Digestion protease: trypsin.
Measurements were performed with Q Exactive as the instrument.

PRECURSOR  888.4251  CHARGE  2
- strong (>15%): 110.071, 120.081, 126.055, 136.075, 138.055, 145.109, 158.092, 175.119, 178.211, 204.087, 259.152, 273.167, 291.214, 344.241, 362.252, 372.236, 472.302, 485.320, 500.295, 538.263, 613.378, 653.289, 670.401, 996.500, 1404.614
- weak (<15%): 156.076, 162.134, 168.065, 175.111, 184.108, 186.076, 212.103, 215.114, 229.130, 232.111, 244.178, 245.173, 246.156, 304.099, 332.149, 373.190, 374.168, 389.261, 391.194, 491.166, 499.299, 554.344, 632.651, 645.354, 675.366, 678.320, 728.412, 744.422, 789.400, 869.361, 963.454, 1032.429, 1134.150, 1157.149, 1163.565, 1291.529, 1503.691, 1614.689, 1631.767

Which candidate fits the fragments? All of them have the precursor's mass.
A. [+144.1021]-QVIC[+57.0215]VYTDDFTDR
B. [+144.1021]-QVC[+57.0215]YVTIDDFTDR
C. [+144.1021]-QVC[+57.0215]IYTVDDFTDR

Choice A, [+144.1021]-QVIC[+57.0215]VYTDDFTDR.

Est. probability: 99%
Marked peaks: y1 (175.12), b1 (273.17), b2 (372.24), intact tag (145.11), y4 (538.26), y5 (653.29), b3 (485.32), imm. Y (136.08), y11 (1404.61), imm. F (120.08), a2 (344.24), y1-17 (158.09), y8 (1032.43), y12 (1503.69), y10 (1291.53), a1 (245.17), b4 (645.35), y7 (869.36), b5 (744.42), int. VIC[+57.0215] (373.19), y3-17 (374.17), y3 (391.19)